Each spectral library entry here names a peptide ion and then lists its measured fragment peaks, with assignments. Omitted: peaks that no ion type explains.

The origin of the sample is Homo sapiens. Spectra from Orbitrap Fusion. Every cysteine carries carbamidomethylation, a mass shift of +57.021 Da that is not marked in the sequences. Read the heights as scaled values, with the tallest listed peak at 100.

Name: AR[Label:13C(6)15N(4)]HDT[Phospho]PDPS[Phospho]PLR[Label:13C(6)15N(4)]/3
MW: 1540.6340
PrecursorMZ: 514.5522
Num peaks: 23
185.092 5 internal PD-CO
185.127 12 y1
213.087 15 internal PD
221.127 6 b2-NH3
238.154 7 b2
245.623 6 b4++
281.173 4 y5-H3PO4++
287.142 34 b5-H3PO4++
330.162 31 y5++
335.669 8 b6-H3PO4++
336.130 9 b5++
375.213 8 b3
393.182 43 b7-H3PO4++
395.264 28 y3
442.171 11 b7++
464.284 8 y4-H3PO4
490.240 18 b4
561.339 100 y5-H3PO4
573.278 47 b5-H3PO4
659.320 10 y5
676.366 5 y6-H3PO4
785.359 22 b7-H3PO4
883.335 5 b7
Estimated confidence: 0.99

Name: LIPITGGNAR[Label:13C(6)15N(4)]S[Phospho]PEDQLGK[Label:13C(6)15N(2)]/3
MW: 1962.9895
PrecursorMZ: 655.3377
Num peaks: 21
137.116 13 y1-H2O
155.128 8 y1
183.149 100 internal IP-CO
194.138 5 y2-H2O
199.181 46 a2
211.144 34 internal IP
227.176 12 b2
312.192 8 internal PIT
325.234 8 y3
436.267 4 y4-NH3
453.295 11 y4
568.319 10 y5
579.955 13 y16+++
664.845 10 y13-H3PO4++
713.829 15 y13++
715.365 52 y14-H3PO4++
755.346 6 y14-H2O++
764.355 74 y14++
771.910 15 y15-H3PO4++
794.420 16 y7
869.423 17 y16++
Estimated confidence: 0.99